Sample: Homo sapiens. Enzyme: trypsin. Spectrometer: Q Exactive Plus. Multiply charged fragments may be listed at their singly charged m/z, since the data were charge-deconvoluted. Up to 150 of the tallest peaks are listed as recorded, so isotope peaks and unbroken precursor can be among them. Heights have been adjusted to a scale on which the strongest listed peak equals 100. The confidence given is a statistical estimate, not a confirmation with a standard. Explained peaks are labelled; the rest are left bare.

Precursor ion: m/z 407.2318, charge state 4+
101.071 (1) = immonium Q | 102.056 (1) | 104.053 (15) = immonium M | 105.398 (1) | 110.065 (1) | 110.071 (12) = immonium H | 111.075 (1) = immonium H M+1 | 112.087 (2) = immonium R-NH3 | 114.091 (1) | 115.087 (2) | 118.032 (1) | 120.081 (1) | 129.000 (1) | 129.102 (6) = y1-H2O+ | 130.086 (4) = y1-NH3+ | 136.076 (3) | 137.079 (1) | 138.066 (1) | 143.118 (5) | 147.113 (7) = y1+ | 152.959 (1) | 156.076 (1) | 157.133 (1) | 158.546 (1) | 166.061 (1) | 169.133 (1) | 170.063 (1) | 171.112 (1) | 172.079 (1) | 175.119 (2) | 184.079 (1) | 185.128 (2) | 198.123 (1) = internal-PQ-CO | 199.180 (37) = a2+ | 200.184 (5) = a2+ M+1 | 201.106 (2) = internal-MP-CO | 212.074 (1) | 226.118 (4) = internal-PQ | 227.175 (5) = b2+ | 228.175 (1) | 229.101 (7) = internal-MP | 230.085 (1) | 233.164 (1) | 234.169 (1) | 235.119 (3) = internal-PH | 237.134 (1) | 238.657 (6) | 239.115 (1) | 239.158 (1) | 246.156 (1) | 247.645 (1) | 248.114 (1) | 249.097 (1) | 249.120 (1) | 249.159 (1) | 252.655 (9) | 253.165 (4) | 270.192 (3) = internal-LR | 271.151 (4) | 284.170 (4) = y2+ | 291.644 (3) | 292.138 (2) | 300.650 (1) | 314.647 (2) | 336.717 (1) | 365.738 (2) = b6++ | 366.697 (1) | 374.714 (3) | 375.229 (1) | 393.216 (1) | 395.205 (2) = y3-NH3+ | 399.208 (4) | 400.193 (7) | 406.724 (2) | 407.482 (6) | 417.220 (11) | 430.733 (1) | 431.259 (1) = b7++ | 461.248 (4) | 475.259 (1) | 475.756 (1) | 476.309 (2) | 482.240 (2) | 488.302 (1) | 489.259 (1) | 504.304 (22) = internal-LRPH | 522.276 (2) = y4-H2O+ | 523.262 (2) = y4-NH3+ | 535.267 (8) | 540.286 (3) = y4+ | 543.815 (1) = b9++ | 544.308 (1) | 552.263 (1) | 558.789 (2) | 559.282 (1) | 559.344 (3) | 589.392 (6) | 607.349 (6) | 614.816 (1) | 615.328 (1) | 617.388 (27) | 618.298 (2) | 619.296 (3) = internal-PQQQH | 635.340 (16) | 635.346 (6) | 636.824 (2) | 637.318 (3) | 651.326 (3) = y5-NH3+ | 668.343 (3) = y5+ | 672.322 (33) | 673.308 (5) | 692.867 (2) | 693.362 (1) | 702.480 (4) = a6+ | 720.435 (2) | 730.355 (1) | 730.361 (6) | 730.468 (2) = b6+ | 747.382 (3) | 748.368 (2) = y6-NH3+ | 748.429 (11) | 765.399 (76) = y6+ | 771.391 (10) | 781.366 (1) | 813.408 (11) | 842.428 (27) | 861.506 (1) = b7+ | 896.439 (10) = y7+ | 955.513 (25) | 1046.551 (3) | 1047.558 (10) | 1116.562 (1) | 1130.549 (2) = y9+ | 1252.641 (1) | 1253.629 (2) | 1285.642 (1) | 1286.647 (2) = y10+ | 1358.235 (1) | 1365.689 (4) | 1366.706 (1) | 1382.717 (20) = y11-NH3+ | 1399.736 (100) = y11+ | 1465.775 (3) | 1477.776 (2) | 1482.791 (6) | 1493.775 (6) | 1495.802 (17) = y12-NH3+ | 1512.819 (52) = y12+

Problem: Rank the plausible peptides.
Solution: LILRPHMPQQQHK
Confidence in the match: 0.99

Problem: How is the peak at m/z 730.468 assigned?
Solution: m/z 730.468, ion b6+, the first 6 residues (LILRPH), charge 1+.